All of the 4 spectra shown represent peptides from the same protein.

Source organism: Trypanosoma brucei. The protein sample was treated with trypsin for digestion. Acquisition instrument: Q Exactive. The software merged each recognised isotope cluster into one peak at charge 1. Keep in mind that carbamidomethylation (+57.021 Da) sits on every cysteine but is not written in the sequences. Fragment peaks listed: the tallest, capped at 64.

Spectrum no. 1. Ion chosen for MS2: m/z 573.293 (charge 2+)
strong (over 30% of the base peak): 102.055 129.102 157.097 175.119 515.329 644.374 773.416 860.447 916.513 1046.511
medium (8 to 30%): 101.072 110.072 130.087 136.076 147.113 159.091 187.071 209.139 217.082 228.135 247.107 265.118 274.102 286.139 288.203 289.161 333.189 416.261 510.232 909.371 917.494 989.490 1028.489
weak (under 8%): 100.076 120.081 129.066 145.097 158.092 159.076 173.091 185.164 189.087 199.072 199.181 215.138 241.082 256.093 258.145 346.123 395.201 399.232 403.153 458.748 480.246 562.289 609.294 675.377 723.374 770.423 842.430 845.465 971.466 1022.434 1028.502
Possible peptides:
#1 VGESEEVQLR: 99%
Fragment matches: 101.072 = imm Q, 102.055 = imm E, 129.102 = a2, 157.097 = b2, 158.092 = y1-NH3, 159.076 = internal GE-CO, 175.119 = y1, 187.071 = internal GE, 189.087 = internal ES-CO, 199.072 = internal ES-H2O, 217.082 = internal ES, 228.135 = internal VQ, 256.093 = internal GES-H2O, 258.145 = a3, 274.102 = internal GES, 286.139 = b3, 288.203 = y2, 346.123 = internal ESE, 399.232 = y3-NH3, 416.261 = y3, 515.329 = y4, 644.374 = y5, 773.416 = y6, 842.430 = y7-H2O, 860.447 = y7, 971.466 = b9, 989.490 = y8, 1028.502 = y9-H2O, 1046.511 = y9

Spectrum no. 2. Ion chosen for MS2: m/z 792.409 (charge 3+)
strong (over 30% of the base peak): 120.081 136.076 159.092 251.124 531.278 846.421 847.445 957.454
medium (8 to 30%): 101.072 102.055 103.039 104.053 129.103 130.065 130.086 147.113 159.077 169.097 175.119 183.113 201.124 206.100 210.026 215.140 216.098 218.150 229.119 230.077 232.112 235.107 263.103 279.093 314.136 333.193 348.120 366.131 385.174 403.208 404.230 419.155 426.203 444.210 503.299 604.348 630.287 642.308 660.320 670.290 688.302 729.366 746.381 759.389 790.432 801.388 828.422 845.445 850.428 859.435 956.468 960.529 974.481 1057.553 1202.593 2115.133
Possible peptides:
#1 FSANNLVVTNIDIQSVEPTDAK: 99%
Fragment matches: 101.072 = imm Q, 102.055 = imm E, 120.081 = imm F, 129.103 = y1-H2O, 130.086 = y1-NH3, 147.113 = y1, 201.124 = y2-NH3, 218.150 = y2, 235.107 = b2, 314.136 = internal PTD, 385.174 = internal PTDA, 444.210 = internal TNID, 531.278 = y5, 630.287 = b6-NH3, 642.308 = y6-H2O, 660.320 = y6, 746.381 = b7, 759.389 = y7, 828.422 = b8-NH3, 845.445 = b8, 846.421 = y8, 956.468 = y9-H2O, 957.454 = y9-NH3, 974.481 = y9, 1202.593 = y11

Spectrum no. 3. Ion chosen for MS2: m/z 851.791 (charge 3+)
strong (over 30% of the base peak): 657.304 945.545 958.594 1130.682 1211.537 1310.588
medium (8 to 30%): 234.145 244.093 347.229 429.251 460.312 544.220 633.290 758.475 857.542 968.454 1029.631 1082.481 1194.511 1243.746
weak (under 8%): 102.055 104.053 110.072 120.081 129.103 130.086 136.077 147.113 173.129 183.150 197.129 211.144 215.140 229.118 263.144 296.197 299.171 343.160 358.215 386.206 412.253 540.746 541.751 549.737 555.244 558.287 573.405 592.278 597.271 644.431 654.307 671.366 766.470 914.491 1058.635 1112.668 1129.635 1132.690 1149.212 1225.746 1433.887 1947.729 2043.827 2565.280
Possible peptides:
#1 MSSTHIPDVNEVITATVNAIILSK: 99%
Fragment matches: 102.055 = imm E, 104.053 = imm M, 110.072 = imm H, 129.103 = y1-H2O, 130.086 = y1-NH3, 147.113 = y1, 183.150 = internal IP-CO, 197.129 = internal IT-H2O, 211.144 = internal IP, 215.140 = internal IT, 229.118 = internal EV, 234.145 = y2, 244.093 = internal NE, 299.171 = internal NAI, 343.160 = internal VNE, 347.229 = y3, 386.206 = internal ATVN, 412.253 = internal NAII, 460.312 = y4, 541.751 = b10++, 544.220 = b5, 555.244 = internal PDVNE, 573.405 = y5, 597.271 = b11-H2O++, 644.431 = y6, 654.307 = internal PDVNEV, 657.304 = b6, 758.475 = y7, 857.542 = y8, 958.594 = y9, 968.454 = b9, 1029.631 = y10, 1082.481 = b10, 1112.668 = y11-H2O, 1130.682 = y11, 1194.511 = b11-NH3, 1211.537 = b11, 1225.746 = y12-H2O, 1243.746 = y12, 1310.588 = b12

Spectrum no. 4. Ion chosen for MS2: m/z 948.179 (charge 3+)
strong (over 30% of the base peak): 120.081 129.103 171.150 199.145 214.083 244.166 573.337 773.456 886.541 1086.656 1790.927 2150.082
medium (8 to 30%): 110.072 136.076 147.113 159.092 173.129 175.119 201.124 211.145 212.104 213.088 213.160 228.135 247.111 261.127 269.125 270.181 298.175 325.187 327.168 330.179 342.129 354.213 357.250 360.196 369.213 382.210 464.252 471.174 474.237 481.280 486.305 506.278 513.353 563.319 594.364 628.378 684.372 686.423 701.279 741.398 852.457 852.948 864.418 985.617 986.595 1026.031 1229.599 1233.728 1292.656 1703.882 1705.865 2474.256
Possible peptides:
#1 VVLGPNLVM(+15.99)LSPDEEFTVLSLSGGKPK: 99%
Fragment matches: 120.081 = imm F, 129.103 = y1-H2O, 147.113 = y1, 171.150 = a2, 173.129 = internal LS-CO, 199.145 = b2, 201.124 = internal LS, 212.104 = internal PN, 213.088 = internal PD, 213.160 = internal VL, 228.135 = internal NL, 244.166 = y2, 247.111 = internal VM(+15.99), 261.127 = internal M(+15.99)L, 269.125 = internal GPN, 270.181 = internal VLG, 298.175 = internal LSP, 325.187 = internal PNL, 330.179 = internal SGGK, 342.129 = internal PDE, 360.196 = internal LVM(+15.99), 382.210 = internal LGPN, 471.174 = internal PDEE, 474.237 = internal NLVM(+15.99), 486.305 = y5, 563.319 = b6-NH3, 573.337 = y6, 686.423 = y7, 773.456 = y8, 852.457 = y16++, 886.541 = y9, 985.617 = y10, 1026.031 = y19++, 1086.656 = y11, 1233.728 = y12, 1703.882 = y16, 1790.927 = y17

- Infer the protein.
  Major vault protein (Tb927.5.4460, Q57Z03).

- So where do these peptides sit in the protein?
  VGESEEVQLR (72-81), MSSTHIPDVNEVITATVNAIILSK (256-279), VVLGPNLVMLSPDEEFTVLSLSGGKPK (473-499), FSANNLVVTNIDIQSVEPTDAK (608-629).

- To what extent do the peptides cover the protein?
  Together they cover 83 out of 838 residues (10%).